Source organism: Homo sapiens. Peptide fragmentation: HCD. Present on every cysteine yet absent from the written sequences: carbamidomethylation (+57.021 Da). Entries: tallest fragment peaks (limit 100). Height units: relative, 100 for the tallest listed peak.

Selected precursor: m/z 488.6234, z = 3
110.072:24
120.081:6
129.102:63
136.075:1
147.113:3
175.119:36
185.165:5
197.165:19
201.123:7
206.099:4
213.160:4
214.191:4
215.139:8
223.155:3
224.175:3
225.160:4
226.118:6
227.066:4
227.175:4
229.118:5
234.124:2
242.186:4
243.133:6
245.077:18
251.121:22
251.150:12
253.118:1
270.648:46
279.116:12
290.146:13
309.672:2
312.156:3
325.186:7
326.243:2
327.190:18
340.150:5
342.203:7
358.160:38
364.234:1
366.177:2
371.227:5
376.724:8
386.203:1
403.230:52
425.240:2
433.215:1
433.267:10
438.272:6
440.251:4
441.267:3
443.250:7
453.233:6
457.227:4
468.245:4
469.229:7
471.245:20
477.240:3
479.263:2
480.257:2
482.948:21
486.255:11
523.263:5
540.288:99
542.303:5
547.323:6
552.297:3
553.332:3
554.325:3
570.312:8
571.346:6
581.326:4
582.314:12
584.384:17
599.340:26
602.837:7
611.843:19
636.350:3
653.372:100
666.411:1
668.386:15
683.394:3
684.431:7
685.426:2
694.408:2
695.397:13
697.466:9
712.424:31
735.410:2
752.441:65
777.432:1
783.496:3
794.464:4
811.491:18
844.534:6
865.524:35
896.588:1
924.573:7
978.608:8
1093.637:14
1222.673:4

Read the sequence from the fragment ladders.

The precursor ion (m/z 488.6234, charge 3+) has a neutral mass of 1462.848 Da.

y series, read from the C-terminus, beginning at water plus a proton (19.018):
y1 175.119: +156.101 = R
y2 290.146: +115.027 = D
y3 403.230: +113.084 = L/I
y4 540.288: +137.058 = H
y5 653.372: +113.084 = L/I
y6 752.441: +99.069 = V
y7 865.524: +113.083 = L/I
y8 978.608: +113.084 = L/I
y9 1093.637: +115.029 = D
y10 1222.673: +129.036 = E
Gap between the last y ion and the whole peptide (MH+): 241.18 = a gap, perhaps K + L/I

Stepping through the b ions from the N-terminus, beginning from a proton (1.007):
b2 242.186: +241.179 = a gap, perhaps K + L/I
b3 371.227: +129.041 = E
b4 486.255: +115.028 = D
b5 599.340: +113.085 = L/I
b6 712.424: +113.084 = L/I
b7 811.491: +99.067 = V
b8 924.573: +113.082 = L/I

The steps fix <241.179>EDLLVLHLDR, where a mass stands for residues that they leave open. L stands for leucine or isoleucine, which have the same mass.

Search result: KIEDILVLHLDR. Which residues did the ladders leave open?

Gap 241.179 -> KI (241.179)
The peptide's calculated mass is 1462.851 Da.

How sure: 0.99
Assignments: 110.072 -> imm. H, 175.119 -> y1, 185.165 -> LV-CO internal, 201.123 -> DI-CO internal, 213.160 -> LV internal, 214.191 -> a2, 215.139 -> IE-CO internal, 223.155 -> LH-CO internal, 224.175 -> b2-H2O, 225.160 -> b2-NH3, 227.066 -> ED-H2O internal, 227.175 -> IL internal, 229.118 -> DI internal, 242.186 -> b2, 243.133 -> IE internal, 245.077 -> ED internal, 251.150 -> LH internal, 270.648 -> y4^2, 290.146 -> y2, 326.243 -> ILV internal, 327.190 -> y5^2, 340.150 -> IED-H2O internal, 342.203 -> DIL internal, 358.160 -> IED internal, 364.234 -> LHL internal, 366.177 -> HLD internal, 371.227 -> b3, 376.724 -> y6^2, 386.203 -> y3-NH3, 403.230 -> y3, 433.267 -> y7^2, 441.267 -> DILV internal, 468.245 -> b4-H2O, 469.229 -> b4-NH3, 471.245 -> IEDI internal, 479.263 -> LHLD internal, 482.948 -> precursor-NH3^3, 486.255 -> b4, 523.263 -> y4-NH3, 540.288 -> y4, 547.323 -> y9^2, 571.346 -> a5, 581.326 -> b5-H2O, 582.314 -> b5-NH3, 599.340 -> b5, 602.837 -> y10-H2O^2, 611.843 -> y10^2, 636.350 -> y5-NH3, 653.372 -> y5, 668.386 -> y11^2, 684.431 -> a6, 694.408 -> b6-H2O, 695.397 -> b6-NH3, 712.424 -> b6, 735.410 -> y6-NH3, 752.441 -> y6, 783.496 -> a7, 794.464 -> b7-NH3, 811.491 -> b7, 865.524 -> y7, 924.573 -> b8, 978.608 -> y8, 1093.637 -> y9, 1222.673 -> y10